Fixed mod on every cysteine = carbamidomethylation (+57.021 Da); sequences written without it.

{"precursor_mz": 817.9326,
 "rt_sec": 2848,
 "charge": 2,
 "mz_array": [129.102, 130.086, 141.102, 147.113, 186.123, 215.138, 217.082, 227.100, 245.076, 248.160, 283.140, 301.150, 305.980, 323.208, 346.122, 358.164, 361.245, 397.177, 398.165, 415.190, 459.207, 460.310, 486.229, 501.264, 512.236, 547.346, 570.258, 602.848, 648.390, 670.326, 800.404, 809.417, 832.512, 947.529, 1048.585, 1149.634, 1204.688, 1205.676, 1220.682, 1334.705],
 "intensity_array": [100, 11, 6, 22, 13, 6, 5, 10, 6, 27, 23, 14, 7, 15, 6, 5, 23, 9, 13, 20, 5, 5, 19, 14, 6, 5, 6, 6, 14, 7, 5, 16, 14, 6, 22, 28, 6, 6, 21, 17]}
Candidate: DGKNATTDALTSVLTK
Probability correct: 99%
Modifications: none
Chemical formula: C68H119N19O27
Calculated mass: 1633.8523 Da
Mass error: -1.0 ppm
Bonds covered: 12 of 15
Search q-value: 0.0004
Organism: Homo sapiens
Neutral mass: 1633.851 Da
Ions assigned: 129.102 (y1-H2O+) | 130.086 (y1-NH3+) | 147.113 (y1+) | 186.123 (GK internal) | 215.138 (LT internal) | 217.082 (TD internal) | 248.160 (y2+) | 283.140 (b3-H2O+) | 301.150 (b3+) | 361.245 (y3+) | 397.177 (b4-H2O+) | 398.165 (b4-NH3+) | 415.190 (b4+) | 460.310 (y4+) | 486.229 (b5+) | 547.346 (y5+) | 570.258 (b6-NH3+) | 648.390 (y6+) | 809.417 (prec-NH3++) | 832.512 (y8+) | 947.529 (y9+) | 1048.585 (y10+) | 1149.634 (y11+) | 1220.682 (y12+) | 1334.705 (y13+)

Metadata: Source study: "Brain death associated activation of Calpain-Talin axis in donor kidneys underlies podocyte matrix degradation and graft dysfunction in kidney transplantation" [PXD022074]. The origin of the sample is Homo sapiens. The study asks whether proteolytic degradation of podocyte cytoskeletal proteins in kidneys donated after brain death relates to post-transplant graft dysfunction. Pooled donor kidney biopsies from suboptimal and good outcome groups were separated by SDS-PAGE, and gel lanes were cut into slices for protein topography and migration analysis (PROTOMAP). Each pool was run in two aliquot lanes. Experimental condition: run type: fraction series; material: kidney cortex biopsy, pooled; fraction: gel slice 06. Digestion enzyme: trypsin. MS instrument: Q Exactive HF.